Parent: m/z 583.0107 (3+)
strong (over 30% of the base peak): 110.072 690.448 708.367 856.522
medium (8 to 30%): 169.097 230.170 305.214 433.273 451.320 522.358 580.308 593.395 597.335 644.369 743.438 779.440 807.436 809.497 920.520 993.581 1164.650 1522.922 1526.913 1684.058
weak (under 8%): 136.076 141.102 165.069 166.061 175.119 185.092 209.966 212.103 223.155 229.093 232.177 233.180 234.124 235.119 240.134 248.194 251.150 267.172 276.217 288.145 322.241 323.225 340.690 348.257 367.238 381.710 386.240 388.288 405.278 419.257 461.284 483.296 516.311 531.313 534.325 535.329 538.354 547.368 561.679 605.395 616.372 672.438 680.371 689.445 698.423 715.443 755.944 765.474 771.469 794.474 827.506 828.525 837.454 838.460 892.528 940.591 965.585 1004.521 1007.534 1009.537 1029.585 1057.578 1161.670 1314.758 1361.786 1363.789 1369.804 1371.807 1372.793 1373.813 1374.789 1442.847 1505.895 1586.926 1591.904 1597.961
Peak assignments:
m/z 110.072: immonium H
m/z 141.102: internal PA-CO
m/z 169.097: internal PA
m/z 223.155: internal LH-CO
m/z 235.119: internal HP
m/z 240.134: internal PAA
m/z 251.150: internal LH
m/z 305.214: intact tag
m/z 405.278: a1
m/z 433.273: b1
m/z 451.320: y1
m/z 516.311: b2-CH4SO
m/z 522.358: y2
m/z 561.679: prec-CH4SO+++
m/z 580.308: b2
m/z 593.395: y3
m/z 644.369: b3-CH4SO
m/z 672.438: y4-H2O
m/z 680.371: a3
m/z 690.448: y4
m/z 708.367: b3
m/z 743.438: b4-CH4SO
m/z 779.440: a4
m/z 807.436: b4
m/z 827.506: y5
m/z 856.522: b5-CH4SO
m/z 892.528: a5
m/z 920.520: b5
m/z 940.591: y6
m/z 993.581: b6-CH4SO
m/z 1029.585: a6
m/z 1057.578: b6
m/z 1161.670: b8-CH4SO
m/z 1314.758: y9
Proposed peptide: [TMTpro]-QM[Oxidation]QVLHPAAK[TMTpro]
Est. probability: 0.99
Modified residues: a TMTpro tag on the N-terminus, oxidation on M2 and a TMTpro tag on K10
Chemical formula: C65[13C]14H133N17[15N]4O20S
Monoisotopic mass: 1746.0108 Da
Mass error: -0.3 ppm
Share of listed intensity explained: 70%
Bond coverage: 9 of 9
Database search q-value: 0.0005
Taxon: Python bivittatus
Observed mass: 1746.010 Da

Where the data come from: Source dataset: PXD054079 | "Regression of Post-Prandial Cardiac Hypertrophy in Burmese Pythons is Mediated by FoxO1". Biological source: Python bivittatus. Conditions of this sample: material: heart ventricle tissue; mixed: pooled feeding timepoints (TMT multiplex). Protease for the digest: trypsin. Mass spectrometer: Q Exactive HF-X. Multiply charged fragments may be listed at their singly charged m/z, since the data were charge-deconvoluted.